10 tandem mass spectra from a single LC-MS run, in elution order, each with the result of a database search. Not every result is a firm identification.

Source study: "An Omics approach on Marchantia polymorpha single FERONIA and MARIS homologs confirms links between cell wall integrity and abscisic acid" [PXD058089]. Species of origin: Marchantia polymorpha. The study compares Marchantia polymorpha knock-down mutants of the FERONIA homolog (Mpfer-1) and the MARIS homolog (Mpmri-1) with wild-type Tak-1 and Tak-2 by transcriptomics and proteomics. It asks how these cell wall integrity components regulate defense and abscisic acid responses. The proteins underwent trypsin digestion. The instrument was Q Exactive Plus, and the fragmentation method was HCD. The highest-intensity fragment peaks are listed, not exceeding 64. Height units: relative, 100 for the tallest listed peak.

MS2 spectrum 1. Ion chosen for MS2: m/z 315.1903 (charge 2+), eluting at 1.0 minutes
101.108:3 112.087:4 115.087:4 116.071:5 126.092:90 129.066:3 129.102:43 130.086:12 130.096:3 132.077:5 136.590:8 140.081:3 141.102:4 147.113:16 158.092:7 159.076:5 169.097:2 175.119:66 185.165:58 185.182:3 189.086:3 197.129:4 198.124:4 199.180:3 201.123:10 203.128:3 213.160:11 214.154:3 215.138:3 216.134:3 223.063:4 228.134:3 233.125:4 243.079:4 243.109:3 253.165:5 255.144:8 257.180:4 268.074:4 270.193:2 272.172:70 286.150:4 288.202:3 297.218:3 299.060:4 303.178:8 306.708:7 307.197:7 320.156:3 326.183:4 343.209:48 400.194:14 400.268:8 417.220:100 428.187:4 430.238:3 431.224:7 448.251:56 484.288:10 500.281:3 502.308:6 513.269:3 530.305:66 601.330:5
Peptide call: unknown

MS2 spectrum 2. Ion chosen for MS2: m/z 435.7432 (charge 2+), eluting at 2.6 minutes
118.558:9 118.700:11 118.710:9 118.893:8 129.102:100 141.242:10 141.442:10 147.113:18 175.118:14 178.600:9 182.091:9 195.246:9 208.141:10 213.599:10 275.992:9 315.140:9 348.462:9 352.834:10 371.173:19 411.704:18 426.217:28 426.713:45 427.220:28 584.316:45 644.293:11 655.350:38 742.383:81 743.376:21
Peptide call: KSAPNTPR
Conf.: 0.90
Elemental formula: C36H63N13O12
Cleavages seen: 4 of 7
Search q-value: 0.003
Explained peaks: {"y7": 742.38, "y5": 584.32, "y6": 655.35, "y1": 175.12}

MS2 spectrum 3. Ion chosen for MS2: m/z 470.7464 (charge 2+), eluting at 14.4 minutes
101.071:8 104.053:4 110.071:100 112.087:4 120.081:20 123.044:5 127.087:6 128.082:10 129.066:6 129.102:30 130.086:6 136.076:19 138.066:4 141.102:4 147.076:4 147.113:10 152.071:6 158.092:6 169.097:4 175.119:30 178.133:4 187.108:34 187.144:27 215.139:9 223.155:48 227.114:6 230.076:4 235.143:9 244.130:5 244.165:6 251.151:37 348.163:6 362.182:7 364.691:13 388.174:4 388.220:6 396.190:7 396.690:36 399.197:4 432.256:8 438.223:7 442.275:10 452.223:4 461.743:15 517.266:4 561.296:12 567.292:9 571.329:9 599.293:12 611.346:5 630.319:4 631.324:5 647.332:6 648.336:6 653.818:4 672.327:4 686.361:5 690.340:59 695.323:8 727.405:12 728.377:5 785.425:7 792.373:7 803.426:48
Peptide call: HLEEASVR
Conf.: 0.90
Elemental formula: C39H65N13O14
Cleavages seen: 5 of 7
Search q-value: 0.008
Explained peaks: {"imm. H": 110.07, "y6": 690.34, "y7": 803.43, "a2": 223.16, "b2": 251.15, "int SV": 187.11, "y1": 175.12, "prec-H2O++": 461.74, "y5": 561.30, "y4": 432.26, "b3-H2O": 362.18, "y1-NH3": 158.09, "imm. R-NH3": 112.09, "y6-H2O": 672.33, "int SV-H2O": 169.10}

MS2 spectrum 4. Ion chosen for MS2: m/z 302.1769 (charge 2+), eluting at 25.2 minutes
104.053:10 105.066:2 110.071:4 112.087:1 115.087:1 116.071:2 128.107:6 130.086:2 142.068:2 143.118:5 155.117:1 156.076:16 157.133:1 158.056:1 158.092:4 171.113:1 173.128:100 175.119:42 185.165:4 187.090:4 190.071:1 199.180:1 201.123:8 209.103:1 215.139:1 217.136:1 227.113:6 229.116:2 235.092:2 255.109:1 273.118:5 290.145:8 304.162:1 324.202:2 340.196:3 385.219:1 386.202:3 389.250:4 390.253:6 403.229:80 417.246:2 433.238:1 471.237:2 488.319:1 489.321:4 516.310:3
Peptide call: no reliable match

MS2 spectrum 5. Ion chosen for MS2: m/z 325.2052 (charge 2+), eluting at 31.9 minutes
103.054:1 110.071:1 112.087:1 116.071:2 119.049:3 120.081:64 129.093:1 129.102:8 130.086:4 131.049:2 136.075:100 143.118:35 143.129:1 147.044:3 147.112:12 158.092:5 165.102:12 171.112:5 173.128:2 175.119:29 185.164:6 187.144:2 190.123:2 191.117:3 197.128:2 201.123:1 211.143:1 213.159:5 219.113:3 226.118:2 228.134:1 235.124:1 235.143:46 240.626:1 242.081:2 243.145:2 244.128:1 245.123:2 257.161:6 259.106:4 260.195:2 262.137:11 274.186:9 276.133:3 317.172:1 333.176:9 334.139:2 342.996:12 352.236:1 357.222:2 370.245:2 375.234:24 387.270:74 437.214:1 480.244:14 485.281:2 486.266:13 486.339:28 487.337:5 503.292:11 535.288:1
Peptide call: unidentified

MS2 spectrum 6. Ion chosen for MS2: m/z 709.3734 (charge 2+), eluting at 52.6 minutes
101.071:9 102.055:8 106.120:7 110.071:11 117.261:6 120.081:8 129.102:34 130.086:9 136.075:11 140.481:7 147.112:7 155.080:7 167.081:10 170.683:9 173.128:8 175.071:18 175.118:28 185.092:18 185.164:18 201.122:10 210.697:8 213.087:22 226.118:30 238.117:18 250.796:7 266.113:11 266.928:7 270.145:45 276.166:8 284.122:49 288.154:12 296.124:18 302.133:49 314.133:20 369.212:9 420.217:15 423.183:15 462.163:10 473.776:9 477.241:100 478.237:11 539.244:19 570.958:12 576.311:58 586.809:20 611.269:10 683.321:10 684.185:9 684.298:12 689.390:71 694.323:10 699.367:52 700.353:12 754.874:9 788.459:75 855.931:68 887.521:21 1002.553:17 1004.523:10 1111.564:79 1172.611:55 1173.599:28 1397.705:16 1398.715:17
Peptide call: none found

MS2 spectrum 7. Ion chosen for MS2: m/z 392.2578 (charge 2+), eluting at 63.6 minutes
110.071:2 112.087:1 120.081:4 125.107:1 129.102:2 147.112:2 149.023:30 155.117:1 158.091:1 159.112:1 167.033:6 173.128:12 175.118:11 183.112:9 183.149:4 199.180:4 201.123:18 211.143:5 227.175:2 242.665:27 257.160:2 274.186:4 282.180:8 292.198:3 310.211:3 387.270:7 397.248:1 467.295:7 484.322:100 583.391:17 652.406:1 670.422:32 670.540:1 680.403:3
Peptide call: LSVPLVR
Conf.: 0.98
Elemental formula: C36H66N10O9
Cleavages seen: 6 of 6
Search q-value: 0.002
Explained peaks: {"y4": 484.32, "y6": 670.42, "y4++": 242.67, "b2": 201.12, "y5": 583.39, "a2": 173.13, "y1": 175.12, "b2-H2O": 183.11, "b3-H2O": 282.18, "y4-NH3": 467.30, "y3": 387.27, "int PL": 211.14, "y2": 274.19, "int PL-CO": 183.15, "y5++": 292.20, "int VPL": 310.21, "y2-NH3": 257.16, "y6-H2O": 652.41, "imm. R-NH3": 112.09, "y1-NH3": 158.09}

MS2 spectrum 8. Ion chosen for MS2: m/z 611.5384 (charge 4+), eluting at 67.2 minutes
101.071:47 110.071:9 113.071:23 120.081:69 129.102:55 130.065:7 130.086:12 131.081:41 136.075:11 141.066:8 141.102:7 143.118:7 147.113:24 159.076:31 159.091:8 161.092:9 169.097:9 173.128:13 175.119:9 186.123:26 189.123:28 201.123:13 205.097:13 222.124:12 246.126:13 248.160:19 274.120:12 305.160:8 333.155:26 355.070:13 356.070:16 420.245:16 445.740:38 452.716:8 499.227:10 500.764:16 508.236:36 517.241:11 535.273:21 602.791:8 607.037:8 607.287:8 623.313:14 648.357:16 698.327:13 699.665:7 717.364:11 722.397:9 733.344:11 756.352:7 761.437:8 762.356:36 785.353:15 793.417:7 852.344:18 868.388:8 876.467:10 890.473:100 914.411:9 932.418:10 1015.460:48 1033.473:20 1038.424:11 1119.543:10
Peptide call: GTSTNYRDDWKDQDLLDTATK
Conf.: 0.99
Elemental formula: C103H159N29O40
Cleavages seen: 13 of 20
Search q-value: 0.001
Explained peaks: {"y1-H2O": 129.10, "imm. Q": 101.07, "a2": 131.08, "y19+++": 762.36, "b2": 159.08, "y1": 147.11, "y5": 535.27, "y2": 248.16, "y4": 420.25, "y6": 648.36, "y1-NH3": 130.09, "y18+++": 733.34, "y12++": 717.36, "imm. Y": 136.08, "y10": 1119.54, "y8": 876.47, "imm. W": 159.09, "b2-H2O": 141.07, "y15+++": 607.29, "y7": 761.44, "prec-H2O++++": 607.04, "y17+++": 699.67}

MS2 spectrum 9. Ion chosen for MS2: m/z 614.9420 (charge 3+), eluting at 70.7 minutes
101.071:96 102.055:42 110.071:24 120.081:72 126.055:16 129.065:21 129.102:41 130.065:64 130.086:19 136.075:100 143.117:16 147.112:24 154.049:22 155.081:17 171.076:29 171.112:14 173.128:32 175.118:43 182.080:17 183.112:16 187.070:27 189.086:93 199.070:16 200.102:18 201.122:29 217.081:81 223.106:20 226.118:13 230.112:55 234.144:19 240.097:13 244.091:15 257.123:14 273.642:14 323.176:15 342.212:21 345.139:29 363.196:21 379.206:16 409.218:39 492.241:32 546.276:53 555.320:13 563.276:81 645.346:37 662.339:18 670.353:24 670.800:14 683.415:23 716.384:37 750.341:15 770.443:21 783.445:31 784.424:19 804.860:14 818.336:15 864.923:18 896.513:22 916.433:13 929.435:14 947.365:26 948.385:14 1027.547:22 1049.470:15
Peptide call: unassigned

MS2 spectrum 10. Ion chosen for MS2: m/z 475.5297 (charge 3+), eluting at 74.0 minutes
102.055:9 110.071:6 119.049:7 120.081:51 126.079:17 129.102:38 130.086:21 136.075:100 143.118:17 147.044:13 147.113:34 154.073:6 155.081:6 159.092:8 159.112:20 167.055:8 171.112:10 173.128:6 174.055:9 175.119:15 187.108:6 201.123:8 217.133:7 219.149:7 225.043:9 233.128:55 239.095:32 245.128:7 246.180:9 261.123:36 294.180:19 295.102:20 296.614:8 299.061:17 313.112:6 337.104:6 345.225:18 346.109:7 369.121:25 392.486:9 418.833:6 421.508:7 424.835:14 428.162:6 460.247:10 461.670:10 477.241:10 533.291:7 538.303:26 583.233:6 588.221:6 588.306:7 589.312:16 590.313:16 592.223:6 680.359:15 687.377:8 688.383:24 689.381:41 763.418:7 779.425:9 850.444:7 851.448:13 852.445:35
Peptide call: unknown